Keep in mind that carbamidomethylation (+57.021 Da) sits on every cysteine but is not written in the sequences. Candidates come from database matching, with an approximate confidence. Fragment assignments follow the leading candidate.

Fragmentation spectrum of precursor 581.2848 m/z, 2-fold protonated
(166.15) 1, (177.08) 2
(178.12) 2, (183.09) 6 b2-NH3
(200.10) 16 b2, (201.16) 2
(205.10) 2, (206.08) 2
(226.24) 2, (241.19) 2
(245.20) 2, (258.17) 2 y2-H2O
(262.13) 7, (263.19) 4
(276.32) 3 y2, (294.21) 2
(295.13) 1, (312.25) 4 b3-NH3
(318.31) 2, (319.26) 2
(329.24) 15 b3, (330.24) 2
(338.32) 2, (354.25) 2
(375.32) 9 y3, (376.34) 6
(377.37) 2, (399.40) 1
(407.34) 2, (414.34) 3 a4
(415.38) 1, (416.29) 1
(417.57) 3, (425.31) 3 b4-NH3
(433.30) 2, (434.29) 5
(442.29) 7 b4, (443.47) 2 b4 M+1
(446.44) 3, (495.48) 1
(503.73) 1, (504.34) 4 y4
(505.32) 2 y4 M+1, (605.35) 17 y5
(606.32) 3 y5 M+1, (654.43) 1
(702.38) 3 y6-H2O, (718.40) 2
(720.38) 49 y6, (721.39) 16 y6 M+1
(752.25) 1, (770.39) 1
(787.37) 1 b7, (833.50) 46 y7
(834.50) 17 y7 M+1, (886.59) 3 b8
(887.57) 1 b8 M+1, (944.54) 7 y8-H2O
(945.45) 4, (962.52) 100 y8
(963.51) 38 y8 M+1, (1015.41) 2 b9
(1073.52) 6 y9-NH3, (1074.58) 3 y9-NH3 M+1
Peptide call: AQEIDTEVEK
How sure: confident
PTMs: none; Elemental formula: C48H80N12O21; Calculated monoisotopic mass: 1160.5561 Da; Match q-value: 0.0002; From protein: ATP-dependent zinc metalloprotease FtsH 1 (ftsH1, Q6MLS7); Neutral mass: 1160.555 Da; Order not shown by the fragments: A1-Q2

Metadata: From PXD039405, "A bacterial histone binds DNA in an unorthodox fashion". Recorded for this sample: organism: Bdellovibrio bacteriovorus; material: cells; extract: sucrose gradient top fraction (soluble cytosolic proteins); method: LTQ Orbitrap Velos, CID, 120 min stepped gradient. Cleaved with trypsin. The spectra were recorded with CID fragmentation. Fragment masses are of low resolution, good to about 0.5 m/z.